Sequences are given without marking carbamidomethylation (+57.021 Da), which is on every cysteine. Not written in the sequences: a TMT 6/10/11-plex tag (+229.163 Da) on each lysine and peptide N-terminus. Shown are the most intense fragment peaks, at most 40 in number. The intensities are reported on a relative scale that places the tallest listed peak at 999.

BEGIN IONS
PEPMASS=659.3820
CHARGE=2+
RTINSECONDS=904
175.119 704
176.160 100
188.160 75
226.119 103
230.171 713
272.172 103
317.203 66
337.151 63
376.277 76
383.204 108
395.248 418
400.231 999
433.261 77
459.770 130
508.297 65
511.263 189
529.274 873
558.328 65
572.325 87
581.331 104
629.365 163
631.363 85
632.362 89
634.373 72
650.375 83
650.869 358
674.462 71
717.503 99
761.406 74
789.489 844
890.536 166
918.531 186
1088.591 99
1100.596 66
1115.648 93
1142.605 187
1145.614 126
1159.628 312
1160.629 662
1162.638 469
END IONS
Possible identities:
1. SKDEPQR (confidence 99%)
Theoretical neutral mass: 1316.7454 Da; Mass error: +3.1 ppm; Share of listed intensity explained: 61%; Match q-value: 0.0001; Source protein: CD9 antigen (Cd9, P40240); Protein's organism: Mus musculus; Order not shown by the fragments: none
Peak identities: 175.119 (y1+) | 400.231 (y3+) | 529.274 (y4+) | 317.203 (b1+) | 674.462 (b2+) | 789.489 (b3+) | 918.531 (b4+) | 459.770 (b4++) | 508.297 (b5++) | 572.325 (b6++) | 383.204 (y3-NH3+) | 511.263 (y4-H2O+) | 890.536 (a4+) | 650.375 (p-H2O++) | 650.869 (p-NH3++) | 226.119 (internal PQ) | 230.171 (tag ion)

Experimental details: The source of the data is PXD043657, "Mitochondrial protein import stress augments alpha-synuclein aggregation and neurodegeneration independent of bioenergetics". In terms of species, the sample is from Mus musculus. The peptides come from proteins digested with trypsin. Source instrument: Orbitrap Fusion Lumos.